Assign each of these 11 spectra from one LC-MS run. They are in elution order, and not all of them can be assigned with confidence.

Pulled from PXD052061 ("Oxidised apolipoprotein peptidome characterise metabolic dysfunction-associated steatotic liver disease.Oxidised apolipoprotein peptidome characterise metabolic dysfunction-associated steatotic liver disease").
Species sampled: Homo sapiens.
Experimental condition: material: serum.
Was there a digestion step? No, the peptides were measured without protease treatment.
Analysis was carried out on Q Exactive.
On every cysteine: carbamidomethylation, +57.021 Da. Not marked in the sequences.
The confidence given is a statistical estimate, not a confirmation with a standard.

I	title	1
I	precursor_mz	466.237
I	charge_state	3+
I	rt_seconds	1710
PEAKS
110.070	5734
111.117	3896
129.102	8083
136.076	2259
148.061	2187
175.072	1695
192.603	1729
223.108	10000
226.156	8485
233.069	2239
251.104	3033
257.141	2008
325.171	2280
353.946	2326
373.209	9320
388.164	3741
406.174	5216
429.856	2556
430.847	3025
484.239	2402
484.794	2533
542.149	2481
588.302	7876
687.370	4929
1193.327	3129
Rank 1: SYSTTAVVTNPKE
Match confidence: 90%
Could also be: none in contention
What each peak is: 136.076: imm Y, 148.061: y1, 223.108: a2, 251.104: b2, 373.209: y3, 588.302: y5, 687.370: y6

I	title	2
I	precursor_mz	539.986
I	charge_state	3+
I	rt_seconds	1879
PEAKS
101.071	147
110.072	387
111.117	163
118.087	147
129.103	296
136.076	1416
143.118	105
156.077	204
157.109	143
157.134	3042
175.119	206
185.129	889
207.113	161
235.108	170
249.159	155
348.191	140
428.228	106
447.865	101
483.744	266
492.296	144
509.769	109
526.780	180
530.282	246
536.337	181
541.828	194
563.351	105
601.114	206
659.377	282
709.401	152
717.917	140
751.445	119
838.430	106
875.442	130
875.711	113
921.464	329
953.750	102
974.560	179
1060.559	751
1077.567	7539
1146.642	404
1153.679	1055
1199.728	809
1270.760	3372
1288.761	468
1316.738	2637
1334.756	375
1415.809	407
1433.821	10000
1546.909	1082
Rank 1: ALYAQARAKGKTAGLV
Match confidence: 90%
Could also be: none in contention
What each peak is: 101.071: imm Q, 118.087: y1, 136.076: imm Y, 157.134: a2, 185.129: b2, 207.113: int. YA-28, 235.108: int. YA, 348.191: b3, 536.337: y11(2+), 1199.728: y12, 1270.760: y13, 1415.809: y14-18, 1433.821: y14, 1546.909: y15

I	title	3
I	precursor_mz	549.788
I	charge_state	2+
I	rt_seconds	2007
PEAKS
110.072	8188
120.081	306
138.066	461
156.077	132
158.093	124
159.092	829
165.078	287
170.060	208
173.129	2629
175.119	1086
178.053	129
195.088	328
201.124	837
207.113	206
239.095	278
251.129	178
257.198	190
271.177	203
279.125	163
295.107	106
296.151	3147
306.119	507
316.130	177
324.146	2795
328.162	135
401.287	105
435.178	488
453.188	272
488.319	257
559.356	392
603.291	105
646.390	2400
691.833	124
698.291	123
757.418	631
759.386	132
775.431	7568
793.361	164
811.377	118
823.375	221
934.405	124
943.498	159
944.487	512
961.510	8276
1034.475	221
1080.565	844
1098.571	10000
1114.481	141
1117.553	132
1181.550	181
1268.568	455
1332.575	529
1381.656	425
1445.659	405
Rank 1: HWESASLLR
Match confidence: 99%
Could also be: none in contention
What each peak is: 110.072: imm H, 158.093: y1-17, 159.092: imm W, 173.129: int. SL-28, 175.119: y1, 201.124: int. SL, 271.177: y2-17, 296.151: a2, 316.130: int. WE, 324.146: b2, 401.287: y3, 435.178: b3-18, 453.188: b3, 488.319: y4, 559.356: y5, 646.390: y6, 698.291: b6, 757.418: y7-18, 775.431: y7, 793.361: b7-18, 811.377: b7, 943.498: y8-18, 944.487: y8-17, 961.510: y8, 1098.571: precursor

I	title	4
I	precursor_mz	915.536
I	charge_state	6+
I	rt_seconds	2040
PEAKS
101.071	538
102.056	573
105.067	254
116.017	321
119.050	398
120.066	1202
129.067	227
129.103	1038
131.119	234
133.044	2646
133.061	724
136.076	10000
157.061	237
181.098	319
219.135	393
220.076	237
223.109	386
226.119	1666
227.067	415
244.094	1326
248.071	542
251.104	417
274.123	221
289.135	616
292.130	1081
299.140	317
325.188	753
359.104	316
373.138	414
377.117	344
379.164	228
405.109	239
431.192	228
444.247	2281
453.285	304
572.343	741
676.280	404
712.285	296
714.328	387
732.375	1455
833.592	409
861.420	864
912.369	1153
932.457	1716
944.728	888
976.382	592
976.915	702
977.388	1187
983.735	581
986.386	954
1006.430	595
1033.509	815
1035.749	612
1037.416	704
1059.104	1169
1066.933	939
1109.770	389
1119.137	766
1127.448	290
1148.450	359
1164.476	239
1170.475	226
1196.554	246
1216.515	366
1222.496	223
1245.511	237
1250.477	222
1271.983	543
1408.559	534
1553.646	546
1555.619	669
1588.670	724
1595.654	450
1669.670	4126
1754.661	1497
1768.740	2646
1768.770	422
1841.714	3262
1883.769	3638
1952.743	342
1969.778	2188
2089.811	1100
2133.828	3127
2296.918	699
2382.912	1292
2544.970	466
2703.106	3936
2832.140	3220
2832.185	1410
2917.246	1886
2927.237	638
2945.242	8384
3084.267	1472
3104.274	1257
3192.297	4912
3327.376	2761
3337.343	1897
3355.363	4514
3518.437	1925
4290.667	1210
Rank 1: no reliable match

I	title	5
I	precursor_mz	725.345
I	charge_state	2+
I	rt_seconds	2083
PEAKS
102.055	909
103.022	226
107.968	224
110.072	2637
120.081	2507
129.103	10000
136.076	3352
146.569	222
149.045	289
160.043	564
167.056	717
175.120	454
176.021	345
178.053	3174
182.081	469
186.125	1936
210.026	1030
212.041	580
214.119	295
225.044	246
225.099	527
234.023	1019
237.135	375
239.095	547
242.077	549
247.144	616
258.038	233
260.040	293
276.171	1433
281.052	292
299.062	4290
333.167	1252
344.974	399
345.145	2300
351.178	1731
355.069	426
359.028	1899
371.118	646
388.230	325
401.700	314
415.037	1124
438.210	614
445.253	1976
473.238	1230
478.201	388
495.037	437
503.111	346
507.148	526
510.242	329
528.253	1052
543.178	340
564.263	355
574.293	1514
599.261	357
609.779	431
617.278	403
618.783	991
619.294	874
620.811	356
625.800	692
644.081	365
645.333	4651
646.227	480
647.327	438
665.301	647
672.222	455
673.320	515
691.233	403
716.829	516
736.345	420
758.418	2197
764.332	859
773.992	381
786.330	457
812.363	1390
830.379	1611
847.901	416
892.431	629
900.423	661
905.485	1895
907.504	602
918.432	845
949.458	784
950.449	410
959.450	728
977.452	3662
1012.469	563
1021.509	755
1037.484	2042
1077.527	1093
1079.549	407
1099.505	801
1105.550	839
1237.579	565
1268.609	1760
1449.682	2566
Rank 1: NVHSGSTFFKYY
Match confidence: 99%
Could also be: none in contention
What each peak is: 110.072: imm H, 120.081: imm F, 136.076: imm Y, 182.081: y1, 186.125: a2, 214.119: b2, 333.167: b3-18, 345.145: y2, 351.178: b3, 438.210: b4, 473.238: y3, 478.201: b5-17, 609.779: y10-18(2+), 618.783: y10(2+), 625.800: b11-18(2+), 665.301: b7-18, 716.829: precursor-17(2+), 812.363: b8-18, 830.379: b8, 949.458: a9, 977.452: b9, 1012.469: y8, 1099.505: y9, 1105.550: b10, 1268.609: b11, 1449.682: precursor

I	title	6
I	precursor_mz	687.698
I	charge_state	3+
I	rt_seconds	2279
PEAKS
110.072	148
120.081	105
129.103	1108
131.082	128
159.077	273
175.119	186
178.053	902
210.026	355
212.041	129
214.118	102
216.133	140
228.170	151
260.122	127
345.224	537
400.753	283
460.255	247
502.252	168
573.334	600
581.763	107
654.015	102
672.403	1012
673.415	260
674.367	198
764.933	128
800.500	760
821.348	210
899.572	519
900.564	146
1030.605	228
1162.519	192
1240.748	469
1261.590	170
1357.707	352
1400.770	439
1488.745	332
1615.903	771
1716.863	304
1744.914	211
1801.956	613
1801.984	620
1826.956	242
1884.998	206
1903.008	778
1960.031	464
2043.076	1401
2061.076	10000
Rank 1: TGTGESKCPLMVKVLDAVR
Match confidence: 99%
Could also be: none in contention
What each peak is: 131.082: a2, 159.077: b2, 175.119: y1, 260.122: b3, 345.224: y3, 400.753: y7(2+), 460.255: y4, 573.334: y5, 581.763: b11(2+), 654.015: y18(3+), 672.403: y6, 764.933: y13(2+), 800.500: y7, 821.348: b8, 899.572: y8, 1030.605: y9, 1162.519: b11, 1240.748: y11, 1261.590: b12, 1400.770: y12, 1488.745: b14, 1615.903: y14, 1716.863: b16, 1801.956: y16, 1884.998: y17-18, 1903.008: y17, 1960.031: y18, 2061.076: precursor

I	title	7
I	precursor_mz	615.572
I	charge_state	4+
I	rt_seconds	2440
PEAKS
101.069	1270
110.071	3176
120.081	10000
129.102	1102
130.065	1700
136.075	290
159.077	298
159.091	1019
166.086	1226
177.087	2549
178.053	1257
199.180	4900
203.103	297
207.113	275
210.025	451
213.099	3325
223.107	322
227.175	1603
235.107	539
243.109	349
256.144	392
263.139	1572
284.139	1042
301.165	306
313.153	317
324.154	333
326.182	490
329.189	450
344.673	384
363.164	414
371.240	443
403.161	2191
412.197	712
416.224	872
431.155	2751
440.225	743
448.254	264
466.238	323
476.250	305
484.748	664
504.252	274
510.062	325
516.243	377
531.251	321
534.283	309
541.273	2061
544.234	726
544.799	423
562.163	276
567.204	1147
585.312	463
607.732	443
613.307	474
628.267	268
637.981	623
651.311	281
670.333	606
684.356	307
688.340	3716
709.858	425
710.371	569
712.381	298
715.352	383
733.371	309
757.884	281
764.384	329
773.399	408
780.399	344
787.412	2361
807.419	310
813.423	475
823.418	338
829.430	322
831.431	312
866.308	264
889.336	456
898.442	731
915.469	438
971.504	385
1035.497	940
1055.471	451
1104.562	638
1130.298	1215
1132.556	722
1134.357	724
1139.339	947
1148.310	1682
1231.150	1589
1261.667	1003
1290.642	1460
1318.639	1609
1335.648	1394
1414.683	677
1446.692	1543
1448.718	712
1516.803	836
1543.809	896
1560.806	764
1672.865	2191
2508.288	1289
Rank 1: IIGGQKAKM(ox)GNFPWQVFTNIHG
Match confidence: 90%
Could also be: none in contention
What each peak is: 101.069: imm Q, 110.071: imm H, 120.081: imm F, 159.091: imm W, 199.180: a2, 213.099: y2, 227.175: b2, 243.109: int. GGQ, 256.144: int. PW-28, 284.139: int. PW, 326.182: y3, 344.673: y6(2+), 363.164: int. FTN, 412.197: int. PWQ, 440.225: y4, 466.238: int. TNIH, 476.250: int. QVFT, 541.273: y5, 670.333: y6-18, 688.340: y6, 764.384: b14-17(2+), 787.412: y7, 898.442: y8-17, 915.469: y8, 1261.667: b12, 1672.865: b15

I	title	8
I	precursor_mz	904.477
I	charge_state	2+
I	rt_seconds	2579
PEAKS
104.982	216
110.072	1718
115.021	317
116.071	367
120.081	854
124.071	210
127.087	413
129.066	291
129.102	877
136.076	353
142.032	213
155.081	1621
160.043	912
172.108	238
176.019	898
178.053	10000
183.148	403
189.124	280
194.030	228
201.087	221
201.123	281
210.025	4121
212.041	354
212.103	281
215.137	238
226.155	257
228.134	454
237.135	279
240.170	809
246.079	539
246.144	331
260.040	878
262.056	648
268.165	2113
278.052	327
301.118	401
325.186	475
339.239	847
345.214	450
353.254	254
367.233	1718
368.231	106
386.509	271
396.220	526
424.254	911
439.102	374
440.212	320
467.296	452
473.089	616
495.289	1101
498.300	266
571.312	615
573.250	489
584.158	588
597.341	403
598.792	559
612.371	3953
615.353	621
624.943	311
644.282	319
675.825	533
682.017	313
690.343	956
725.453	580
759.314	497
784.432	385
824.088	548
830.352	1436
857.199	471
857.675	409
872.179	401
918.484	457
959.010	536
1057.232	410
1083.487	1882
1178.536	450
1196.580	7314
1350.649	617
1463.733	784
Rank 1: KEGEEADAPGVIPGIVGAV
Match confidence: 99%
Could also be: none in contention
What each peak is: 189.124: y2, 228.134: y3-18, 246.144: y3, 268.165: int. IPG, 325.186: int. APGV, 345.214: y4, 367.233: int. PGVI, 424.254: int. PGIVG, 495.289: int. PGIVGA, 573.250: b5, 598.792: b12(2+), 612.371: y7, 644.282: b6, 675.825: b14(2+), 725.453: y8, 759.314: b7, 830.352: b8, 1083.487: b11, 1196.580: b12, 1350.649: b14, 1463.733: b15

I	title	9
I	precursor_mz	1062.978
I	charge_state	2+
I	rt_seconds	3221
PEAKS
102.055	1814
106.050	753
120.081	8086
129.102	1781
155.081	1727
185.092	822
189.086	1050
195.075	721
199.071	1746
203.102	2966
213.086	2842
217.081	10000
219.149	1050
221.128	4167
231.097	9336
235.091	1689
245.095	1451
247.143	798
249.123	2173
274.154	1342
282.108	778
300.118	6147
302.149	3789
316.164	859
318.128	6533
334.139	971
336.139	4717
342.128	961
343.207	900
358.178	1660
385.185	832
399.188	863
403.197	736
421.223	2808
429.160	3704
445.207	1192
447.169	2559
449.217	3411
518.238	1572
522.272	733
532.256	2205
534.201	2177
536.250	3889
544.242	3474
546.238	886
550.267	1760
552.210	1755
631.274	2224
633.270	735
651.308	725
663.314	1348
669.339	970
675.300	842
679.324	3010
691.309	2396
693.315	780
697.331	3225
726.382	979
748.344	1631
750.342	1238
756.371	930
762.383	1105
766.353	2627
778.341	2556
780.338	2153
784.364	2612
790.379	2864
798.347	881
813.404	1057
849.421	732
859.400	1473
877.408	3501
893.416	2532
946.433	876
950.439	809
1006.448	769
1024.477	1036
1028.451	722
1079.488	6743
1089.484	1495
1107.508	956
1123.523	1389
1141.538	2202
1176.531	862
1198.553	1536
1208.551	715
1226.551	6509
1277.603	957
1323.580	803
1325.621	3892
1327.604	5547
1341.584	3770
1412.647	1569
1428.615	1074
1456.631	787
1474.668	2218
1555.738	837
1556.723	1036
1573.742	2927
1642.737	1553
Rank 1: TFPGFFSPM(ox)LGEFVSETES
Match confidence: 98%
Could also be: none in contention
What each peak is: 102.055: imm E, 106.050: y1, 120.081: imm F, 155.081: int. PG, 185.092: int. SP, 203.102: int. ET-28, 213.086: int. ET-18, 217.081: y2-18, 219.149: int. FV-28, 221.128: a2, 231.097: int. ET, 235.091: y2, 245.095: int. PM(ox), 247.143: int. FV, 249.123: b2, 302.149: int. FPG, 318.128: y3-18, 334.139: int. GEF, 336.139: y3, 358.178: int. PM(ox)L, 385.185: b4-18, 403.197: b4, 445.207: int. SPM(ox)L, 447.169: y4-18, 449.217: int. FPGF, 522.272: a5, 532.256: b5-18, 534.201: y5-18, 536.250: int. PGFFS, 544.242: int. PM(ox)LGE, 550.267: b5, 552.210: y5, 633.270: y6-18, 669.339: a6, 679.324: b6-18, 691.309: int. PM(ox)LGEF, 697.331: b6, 756.371: a7, 766.353: b7-18, 780.338: y7-18, 784.364: b7, 798.347: y7, 1028.451: b9, 1079.488: y10-18, 1123.523: b10-18, 1141.538: b10, 1198.553: b11, 1323.580: y12-18, 1327.604: b12, 1341.584: y12, 1428.615: y13, 1474.668: b13, 1555.738: b14-18, 1573.742: b14

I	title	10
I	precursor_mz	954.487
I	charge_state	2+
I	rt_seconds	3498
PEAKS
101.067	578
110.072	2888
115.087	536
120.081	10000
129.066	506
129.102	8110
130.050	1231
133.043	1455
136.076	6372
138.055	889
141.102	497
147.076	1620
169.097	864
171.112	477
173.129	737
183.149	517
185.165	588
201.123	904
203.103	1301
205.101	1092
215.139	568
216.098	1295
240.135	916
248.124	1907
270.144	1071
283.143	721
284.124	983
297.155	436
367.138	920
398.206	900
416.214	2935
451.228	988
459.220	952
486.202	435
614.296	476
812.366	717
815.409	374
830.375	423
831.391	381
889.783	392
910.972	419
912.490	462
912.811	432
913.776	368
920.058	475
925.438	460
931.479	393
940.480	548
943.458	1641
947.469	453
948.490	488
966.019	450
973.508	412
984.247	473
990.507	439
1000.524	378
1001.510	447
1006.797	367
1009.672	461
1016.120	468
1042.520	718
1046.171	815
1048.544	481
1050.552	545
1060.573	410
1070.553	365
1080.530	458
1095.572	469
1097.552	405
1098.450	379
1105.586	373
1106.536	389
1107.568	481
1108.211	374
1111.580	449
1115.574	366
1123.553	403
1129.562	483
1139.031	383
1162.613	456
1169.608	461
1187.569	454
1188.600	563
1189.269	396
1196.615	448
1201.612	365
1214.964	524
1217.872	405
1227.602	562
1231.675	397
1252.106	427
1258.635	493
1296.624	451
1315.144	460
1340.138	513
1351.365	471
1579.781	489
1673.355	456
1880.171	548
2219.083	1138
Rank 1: none found

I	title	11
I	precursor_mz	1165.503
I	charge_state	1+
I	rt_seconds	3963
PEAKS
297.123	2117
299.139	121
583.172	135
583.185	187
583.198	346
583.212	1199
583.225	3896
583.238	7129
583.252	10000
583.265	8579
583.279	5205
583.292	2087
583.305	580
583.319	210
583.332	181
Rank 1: (pyro)-QTTTAPTMSASS
Match confidence: 60%
Could also be: none in contention
What each peak is: 583.238: y6, 583.279: b6